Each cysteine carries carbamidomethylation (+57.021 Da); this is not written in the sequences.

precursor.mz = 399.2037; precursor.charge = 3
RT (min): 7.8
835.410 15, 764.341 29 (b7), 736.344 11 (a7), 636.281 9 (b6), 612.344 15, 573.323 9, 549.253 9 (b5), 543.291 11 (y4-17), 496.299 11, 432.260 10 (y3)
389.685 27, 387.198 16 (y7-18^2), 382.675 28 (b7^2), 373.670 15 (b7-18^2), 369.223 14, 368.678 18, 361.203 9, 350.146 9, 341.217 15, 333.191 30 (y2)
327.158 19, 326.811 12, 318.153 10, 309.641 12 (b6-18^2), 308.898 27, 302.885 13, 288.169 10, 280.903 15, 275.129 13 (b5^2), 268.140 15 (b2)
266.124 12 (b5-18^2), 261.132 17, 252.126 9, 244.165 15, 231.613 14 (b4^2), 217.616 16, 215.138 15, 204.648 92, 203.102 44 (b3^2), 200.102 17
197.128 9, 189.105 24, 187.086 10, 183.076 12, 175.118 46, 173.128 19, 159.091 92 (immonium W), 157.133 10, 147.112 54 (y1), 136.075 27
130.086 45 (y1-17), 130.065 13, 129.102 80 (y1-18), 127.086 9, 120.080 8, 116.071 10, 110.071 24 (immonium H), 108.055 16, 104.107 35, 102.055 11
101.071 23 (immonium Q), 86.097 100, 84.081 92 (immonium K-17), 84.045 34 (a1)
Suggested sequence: [Gln->pyro-Glu]-QRHGSSQVWK
Reliability: high, 99%
Molecular formula: C52H78N18O15 | Theoretical neutral mass: 1194.5894 Da | Explained intensity: 48% | Backbone bonds with an ion: 8 of 9 | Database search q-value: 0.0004 | Protein: Filaggrin-2 (FLG2, Q5D862) | Location: 2336-2345 | Observed mass: 1194.589 Da | Residues whose order the peaks leave open: Q1-R2

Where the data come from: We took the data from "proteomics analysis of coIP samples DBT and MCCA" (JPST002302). The material is from Mus musculus. Conditions of this sample: genotype: wild type; treatment: anti-MCCA antibody pull-down. The digestion used trypsin. Measured on Q Exactive (HCD).